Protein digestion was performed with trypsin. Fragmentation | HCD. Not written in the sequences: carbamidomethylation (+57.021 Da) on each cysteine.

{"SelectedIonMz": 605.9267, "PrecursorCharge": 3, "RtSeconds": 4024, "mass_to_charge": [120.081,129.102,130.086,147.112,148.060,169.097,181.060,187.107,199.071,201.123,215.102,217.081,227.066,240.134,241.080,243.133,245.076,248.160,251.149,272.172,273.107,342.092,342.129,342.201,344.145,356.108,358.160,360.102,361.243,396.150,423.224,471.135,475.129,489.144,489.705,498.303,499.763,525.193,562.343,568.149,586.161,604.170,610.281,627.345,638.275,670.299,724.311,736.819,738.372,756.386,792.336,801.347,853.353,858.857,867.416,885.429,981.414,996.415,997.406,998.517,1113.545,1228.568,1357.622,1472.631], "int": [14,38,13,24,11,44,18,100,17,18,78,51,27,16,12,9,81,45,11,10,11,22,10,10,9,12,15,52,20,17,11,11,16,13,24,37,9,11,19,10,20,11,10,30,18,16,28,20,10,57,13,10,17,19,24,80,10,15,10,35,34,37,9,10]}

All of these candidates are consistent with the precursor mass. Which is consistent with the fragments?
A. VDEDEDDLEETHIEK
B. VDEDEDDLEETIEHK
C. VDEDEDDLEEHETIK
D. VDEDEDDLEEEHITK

D - VDEDEDDLEEEHITK.

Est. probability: 99%
Matched peaks:
129.102: y1-H2O
130.086: y1-NH3
147.112: y1
187.107: a2
215.102: b2
217.081: int. DE-CO
227.066: int. DE-H2O
243.133: int. LE
245.076: int. DE
248.160: y2
251.149: int. HI
342.092: int. DED-H2O
344.145: b3
358.160: int. DLE
360.102: int. DED
361.243: y3
396.150: int. EEH
475.129: int. DEDD
489.144: int. DEDE
498.303: y4
499.763: y8²⁺
525.193: int. EEEH
627.345: y5
670.299: y11-H2O²⁺
736.819: y12²⁺
738.372: y6-H2O
756.386: y6
792.336: y13-H2O²⁺
801.347: y13²⁺
858.857: y14²⁺
867.416: y7-H2O
885.429: y7
998.517: y8
1113.545: y9
1228.568: y10
1357.622: y11
1472.631: y12